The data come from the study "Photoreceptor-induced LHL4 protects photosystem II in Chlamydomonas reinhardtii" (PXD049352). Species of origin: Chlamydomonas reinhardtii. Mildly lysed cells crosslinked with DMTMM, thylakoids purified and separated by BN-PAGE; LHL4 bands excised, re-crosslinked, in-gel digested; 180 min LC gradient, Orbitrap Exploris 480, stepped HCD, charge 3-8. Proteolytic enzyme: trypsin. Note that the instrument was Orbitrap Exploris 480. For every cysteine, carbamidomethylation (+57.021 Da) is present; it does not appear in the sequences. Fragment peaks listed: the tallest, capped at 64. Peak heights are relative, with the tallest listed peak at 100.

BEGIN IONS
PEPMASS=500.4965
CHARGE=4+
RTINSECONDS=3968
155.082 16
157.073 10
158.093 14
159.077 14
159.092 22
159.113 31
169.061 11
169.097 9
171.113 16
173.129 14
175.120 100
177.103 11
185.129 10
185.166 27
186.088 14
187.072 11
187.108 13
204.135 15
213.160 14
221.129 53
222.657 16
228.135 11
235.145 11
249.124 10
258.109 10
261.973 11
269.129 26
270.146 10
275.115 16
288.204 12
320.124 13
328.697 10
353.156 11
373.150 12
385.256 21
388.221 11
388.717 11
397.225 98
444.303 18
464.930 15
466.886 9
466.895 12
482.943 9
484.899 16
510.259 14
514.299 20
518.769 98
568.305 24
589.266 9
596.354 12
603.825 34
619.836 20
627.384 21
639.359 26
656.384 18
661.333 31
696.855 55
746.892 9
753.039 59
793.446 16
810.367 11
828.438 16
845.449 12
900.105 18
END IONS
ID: DGFTSVADAVGADHPDIRR
Confidence: 0.99
Calculated monoisotopic mass: 1997.9555 Da
Matched intensity: 59%
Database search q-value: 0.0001
Protein's organism: Chlamydomonas reinhardtii
Fragment annotation:
158.093	y1-NH3
159.077	int(AD-CO)
159.113	int(SV-CO)
169.097	int(SV-H2O)
171.113	int(VA)
175.120	y1
187.072	int(AD)
187.108	int(SV)
221.129	int(FT-CO)
222.657	y3^2+
228.135	int(AVG)
249.124	int(FT)
258.109	int(ADA)
320.124	b3
328.697	y5^2+
388.221	y6-H2O^2+
388.717	y6-NH3^2+
397.225	y6^2+
444.303	y3
510.259	y9-NH3^2+
518.769	y9^2+
568.305	y10^2+
589.266	b6-H2O
603.825	y11^2+
639.359	y5-NH3
656.384	y5
661.333	y12^2+
696.855	y13^2+
793.446	y6